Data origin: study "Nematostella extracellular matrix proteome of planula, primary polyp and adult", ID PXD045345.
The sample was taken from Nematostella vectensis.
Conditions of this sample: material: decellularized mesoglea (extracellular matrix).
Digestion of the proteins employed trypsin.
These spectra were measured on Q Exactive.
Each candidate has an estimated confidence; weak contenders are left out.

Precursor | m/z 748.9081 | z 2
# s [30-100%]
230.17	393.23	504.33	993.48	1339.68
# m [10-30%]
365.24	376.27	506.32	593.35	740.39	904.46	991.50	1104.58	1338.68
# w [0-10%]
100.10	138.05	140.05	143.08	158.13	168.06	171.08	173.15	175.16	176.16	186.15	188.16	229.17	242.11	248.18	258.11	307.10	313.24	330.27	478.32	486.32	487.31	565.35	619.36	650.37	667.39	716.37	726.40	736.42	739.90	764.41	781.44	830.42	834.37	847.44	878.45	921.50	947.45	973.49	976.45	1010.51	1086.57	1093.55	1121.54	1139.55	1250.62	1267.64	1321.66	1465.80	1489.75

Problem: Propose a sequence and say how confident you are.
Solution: (tmt)-YISGNNDQK(tmt) - 99%

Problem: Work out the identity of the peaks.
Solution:
y1	376.27
y2	504.33
y3	619.36
y5	847.44
y6	904.46
y7	991.50
y8	1104.58
b1	393.23
b2	506.32
b3	593.35
b4	650.37
b5	764.41
b6	878.45
b7	993.48
b8	1121.54
y2-H2O	486.32
y2-NH3	487.31
y4-NH3	716.37
y5-NH3	830.42
y7-H2O	973.49
y8-H2O	1086.57
b7-NH3	976.45
a1	365.24
a2	478.32
a3	565.35
a5	736.42
a8	1093.55
prec-H2O²⁺	739.90
prec-NH3²⁺	740.39
tag ion	230.17

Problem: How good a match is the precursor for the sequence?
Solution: Calculation gives m/z 748.9091, hence an error of -1.3 ppm.

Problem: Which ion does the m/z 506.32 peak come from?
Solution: mz=506.32; ion=b2; description=the first 2 residues (YI), charge 1+

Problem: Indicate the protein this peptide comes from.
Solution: Heme-binding protein 1 (NEMVEDRAFT_v1g114661, A7SDW1), residues 46 to 54.

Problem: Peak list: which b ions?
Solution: b1, b2, b3, b4, b5, b6, b7 and b8.